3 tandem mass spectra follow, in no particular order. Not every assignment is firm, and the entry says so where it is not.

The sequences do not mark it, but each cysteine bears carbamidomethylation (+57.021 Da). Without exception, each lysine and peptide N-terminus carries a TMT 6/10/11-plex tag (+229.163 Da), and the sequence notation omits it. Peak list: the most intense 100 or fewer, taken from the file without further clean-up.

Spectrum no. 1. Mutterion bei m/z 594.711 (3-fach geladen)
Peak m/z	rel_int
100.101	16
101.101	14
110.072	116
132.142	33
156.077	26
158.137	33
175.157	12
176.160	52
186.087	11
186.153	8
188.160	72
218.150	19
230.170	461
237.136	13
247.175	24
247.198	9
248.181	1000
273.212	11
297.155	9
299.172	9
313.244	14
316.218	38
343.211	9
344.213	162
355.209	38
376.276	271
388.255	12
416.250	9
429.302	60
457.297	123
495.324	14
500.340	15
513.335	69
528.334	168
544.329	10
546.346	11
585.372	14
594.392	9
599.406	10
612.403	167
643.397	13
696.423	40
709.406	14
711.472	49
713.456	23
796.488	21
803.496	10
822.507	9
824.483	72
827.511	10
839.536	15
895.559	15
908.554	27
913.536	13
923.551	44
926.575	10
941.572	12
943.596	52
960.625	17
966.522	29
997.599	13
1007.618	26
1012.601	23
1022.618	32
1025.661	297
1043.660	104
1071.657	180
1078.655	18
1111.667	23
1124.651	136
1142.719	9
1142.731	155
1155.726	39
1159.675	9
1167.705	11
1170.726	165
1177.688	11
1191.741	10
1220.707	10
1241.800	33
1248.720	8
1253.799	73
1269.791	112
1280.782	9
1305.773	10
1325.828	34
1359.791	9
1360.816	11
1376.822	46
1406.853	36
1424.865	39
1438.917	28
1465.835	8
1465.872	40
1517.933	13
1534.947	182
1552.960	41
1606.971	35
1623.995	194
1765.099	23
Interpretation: no confident match

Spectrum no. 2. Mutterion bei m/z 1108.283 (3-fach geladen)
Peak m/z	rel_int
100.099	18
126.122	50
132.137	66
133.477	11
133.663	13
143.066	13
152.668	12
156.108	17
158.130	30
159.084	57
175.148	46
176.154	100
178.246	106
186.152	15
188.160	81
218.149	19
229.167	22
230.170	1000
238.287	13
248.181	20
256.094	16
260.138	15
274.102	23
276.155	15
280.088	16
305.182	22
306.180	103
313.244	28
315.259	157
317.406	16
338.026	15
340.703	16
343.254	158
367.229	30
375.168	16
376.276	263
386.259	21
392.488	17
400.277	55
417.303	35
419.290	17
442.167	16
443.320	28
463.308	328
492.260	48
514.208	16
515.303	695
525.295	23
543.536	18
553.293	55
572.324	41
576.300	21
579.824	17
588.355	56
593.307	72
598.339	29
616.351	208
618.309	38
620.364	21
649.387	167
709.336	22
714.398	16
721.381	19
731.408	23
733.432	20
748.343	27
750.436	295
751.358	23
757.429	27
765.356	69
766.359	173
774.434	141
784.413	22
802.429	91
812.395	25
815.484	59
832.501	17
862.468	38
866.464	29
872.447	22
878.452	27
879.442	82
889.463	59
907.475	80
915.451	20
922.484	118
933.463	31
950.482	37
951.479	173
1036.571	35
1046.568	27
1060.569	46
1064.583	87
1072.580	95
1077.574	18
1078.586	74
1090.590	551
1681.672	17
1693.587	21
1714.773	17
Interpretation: unassigned

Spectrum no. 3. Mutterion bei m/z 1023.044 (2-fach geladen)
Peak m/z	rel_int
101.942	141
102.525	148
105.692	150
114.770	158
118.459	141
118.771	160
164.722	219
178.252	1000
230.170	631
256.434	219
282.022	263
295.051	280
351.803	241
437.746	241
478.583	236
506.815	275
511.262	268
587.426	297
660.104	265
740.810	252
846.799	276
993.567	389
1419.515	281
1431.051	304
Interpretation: unknown

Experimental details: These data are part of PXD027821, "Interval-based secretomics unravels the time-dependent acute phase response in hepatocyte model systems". The biological material was derived from Homo sapiens. The study measures time-resolved protein secretion of the hepatocyte cell lines HepG2 and HepaRG after acute-phase stimulation with IL1b or IL6, using short serum-free collection windows over several days. It also tests ADAM and matrix metalloprotease inhibitors, such as TAPI-0, for their effect on cell surface shedding. Samples were multiplexed with TMT labels. Proteins were cut into peptides with trypsin. Which instrument? Q Exactive.